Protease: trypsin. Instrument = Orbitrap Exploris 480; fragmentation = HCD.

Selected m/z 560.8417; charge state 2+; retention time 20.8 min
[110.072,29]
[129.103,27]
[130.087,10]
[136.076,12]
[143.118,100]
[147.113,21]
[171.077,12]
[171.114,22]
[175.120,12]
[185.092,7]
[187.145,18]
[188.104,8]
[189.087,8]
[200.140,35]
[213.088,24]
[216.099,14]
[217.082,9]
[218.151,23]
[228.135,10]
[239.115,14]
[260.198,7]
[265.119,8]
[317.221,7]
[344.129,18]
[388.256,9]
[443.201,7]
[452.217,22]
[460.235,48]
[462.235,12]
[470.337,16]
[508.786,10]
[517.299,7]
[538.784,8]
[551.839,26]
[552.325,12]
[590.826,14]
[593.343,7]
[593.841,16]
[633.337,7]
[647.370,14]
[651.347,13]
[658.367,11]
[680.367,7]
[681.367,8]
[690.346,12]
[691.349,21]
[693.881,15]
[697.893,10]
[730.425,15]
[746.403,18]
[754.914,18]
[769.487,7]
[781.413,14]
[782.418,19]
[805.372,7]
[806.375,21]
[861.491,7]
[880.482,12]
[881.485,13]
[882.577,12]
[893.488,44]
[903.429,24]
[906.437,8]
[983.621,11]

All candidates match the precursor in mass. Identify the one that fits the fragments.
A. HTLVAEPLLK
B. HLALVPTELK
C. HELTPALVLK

Candidate A.

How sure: secure, 99%
Ions assigned: immonium H = 110.072, y1-H2O = 129.103, y1-NH3 = 130.087, y1 = 147.113, b2 = 239.115, y2 = 260.198, y4 = 470.337, p-H2O^2 = 551.839, p-NH3^2 = 552.325, b6-H2O = 633.337, b6 = 651.347, y7 = 769.487, b8 = 861.491, y8 = 882.577, y9 = 983.621
Probably co-isolated: GLNTLNGKVTYEAVAK, 3+, precursor 559.98. Ions: b2 = 171.114, y2 = 218.151, y3 = 317.221, y4 = 388.256, y5 = 517.299, y6 = 680.367, y7 = 781.413, y8 = 880.482